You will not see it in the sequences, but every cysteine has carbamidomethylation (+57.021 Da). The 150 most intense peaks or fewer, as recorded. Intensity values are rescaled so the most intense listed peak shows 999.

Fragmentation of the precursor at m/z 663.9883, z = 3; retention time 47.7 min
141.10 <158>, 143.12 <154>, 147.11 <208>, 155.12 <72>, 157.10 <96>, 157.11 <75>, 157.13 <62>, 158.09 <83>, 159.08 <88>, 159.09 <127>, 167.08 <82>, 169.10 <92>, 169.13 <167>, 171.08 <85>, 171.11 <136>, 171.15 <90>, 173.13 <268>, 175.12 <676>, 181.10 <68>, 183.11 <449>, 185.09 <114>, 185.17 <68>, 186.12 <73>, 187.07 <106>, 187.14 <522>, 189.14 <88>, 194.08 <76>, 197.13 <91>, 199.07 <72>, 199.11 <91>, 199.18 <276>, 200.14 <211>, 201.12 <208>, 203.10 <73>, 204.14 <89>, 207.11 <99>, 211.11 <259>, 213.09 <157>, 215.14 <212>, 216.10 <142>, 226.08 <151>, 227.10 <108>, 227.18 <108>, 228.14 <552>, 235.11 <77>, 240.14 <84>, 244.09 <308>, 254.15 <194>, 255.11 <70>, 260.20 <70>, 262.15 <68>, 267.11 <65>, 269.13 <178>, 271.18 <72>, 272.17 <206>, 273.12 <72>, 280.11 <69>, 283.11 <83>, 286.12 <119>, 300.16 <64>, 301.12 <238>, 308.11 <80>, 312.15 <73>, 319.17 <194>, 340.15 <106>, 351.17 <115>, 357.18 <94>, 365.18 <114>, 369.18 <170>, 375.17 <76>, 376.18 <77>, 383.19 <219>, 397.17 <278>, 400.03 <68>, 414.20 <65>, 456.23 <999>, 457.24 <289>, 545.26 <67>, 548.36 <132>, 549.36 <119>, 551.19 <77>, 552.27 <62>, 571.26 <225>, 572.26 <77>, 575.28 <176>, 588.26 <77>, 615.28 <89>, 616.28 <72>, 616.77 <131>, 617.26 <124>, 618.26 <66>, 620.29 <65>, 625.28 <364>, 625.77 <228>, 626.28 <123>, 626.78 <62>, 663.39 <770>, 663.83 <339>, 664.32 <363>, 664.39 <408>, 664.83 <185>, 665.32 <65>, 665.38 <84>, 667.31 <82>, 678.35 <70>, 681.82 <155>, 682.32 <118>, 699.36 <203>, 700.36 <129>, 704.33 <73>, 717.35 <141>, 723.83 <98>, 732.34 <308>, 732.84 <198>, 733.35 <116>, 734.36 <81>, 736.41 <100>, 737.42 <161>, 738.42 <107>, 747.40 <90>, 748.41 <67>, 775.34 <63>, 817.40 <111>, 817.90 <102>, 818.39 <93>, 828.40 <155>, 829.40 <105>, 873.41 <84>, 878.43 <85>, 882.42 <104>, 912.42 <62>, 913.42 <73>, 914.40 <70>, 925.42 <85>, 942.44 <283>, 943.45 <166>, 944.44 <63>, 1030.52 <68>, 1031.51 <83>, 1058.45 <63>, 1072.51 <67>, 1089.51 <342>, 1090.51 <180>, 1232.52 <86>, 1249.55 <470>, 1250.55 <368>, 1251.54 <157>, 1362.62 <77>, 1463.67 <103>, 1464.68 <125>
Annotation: y1 +R = 175.12, y2 +S = 262.15, y3 +G = 319.17, y4 +H = 456.23, y5 +D = 571.26, y6 +K = 699.36, y7 +E = 828.40, y8 +N = 942.44, y9 +F = 1089.51, y9^2 = 545.26, y10 +C = 1249.55, y10^2 = 625.28, y11 +I = 1362.62, y11^2 = 681.82, y12 +T = 1463.67, y12^2 = 732.34, y14^2 +GI = 817.40, b2 +LN = 228.14, b3 +E = 357.18, b4 +G = 414.20, y1-H2O = 157.11, y1-NH3 = 158.09, y8-NH3 = 925.42, y10-NH3 = 1232.52, y10-H2O^2 = 616.28, y10-NH3^2 = 616.77, y12-NH3^2 = 723.83, y15-NH3^2 = 873.41, b2-NH3 = 211.11, b3-NH3 = 340.15, b4-NH3 = 397.17, a2 = 200.14, int. GI-CO = 143.12, int. EG-CO = 159.08, int. GI = 171.11, int. EG = 187.07, int. IT-CO = 187.14, int. IT-H2O = 197.13, int. IT = 215.14, int. NE-CO = 216.10, int. NE-H2O = 226.08, int. NE = 244.09, int. CF-CO = 280.11, int. NEG-H2O = 283.11, int. EGI = 300.16, int. NEG = 301.12, int. CF = 308.11, int. TIC = 375.17, int. CFNE = 551.19, y4+i = 457.24, y5+i = 572.26, y10-NH3^2+i = 617.26, y10^2+i = 625.77, y11^2+i = 682.32, y6+i = 700.36, y12^2+i = 732.84, y12^2+2i = 733.35, y14^2+i = 817.90, y7+i = 829.40, y8+i = 943.45, y9+i = 1090.51, y10+i = 1250.55, y10+2i = 1251.54, y12+i = 1464.68
Best candidate: LNEGITICFNEKDHGSR, 0.99
Elemental formula: C83H132N26O29S
Calculated mass: 1988.9374 Da
Cleavages seen: 15 of 16
Source protein: Bacterioferritin (bfr, Q1Q315)
Residues: 103-119
Protein's organism: Kuenenia stuttgartiensis
Neutral mass: 1988.943 Da

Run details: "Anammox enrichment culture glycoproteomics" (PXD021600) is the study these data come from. Species in the dataset: Candidatus Kuenenia stuttgartensis and Candidatus Brocadia sapporoensis. The sample: material: enrichment culture biomass. Digested with trypsin. The peptide ions were fragmented by HCD; the mass spectrometer was Q Exactive.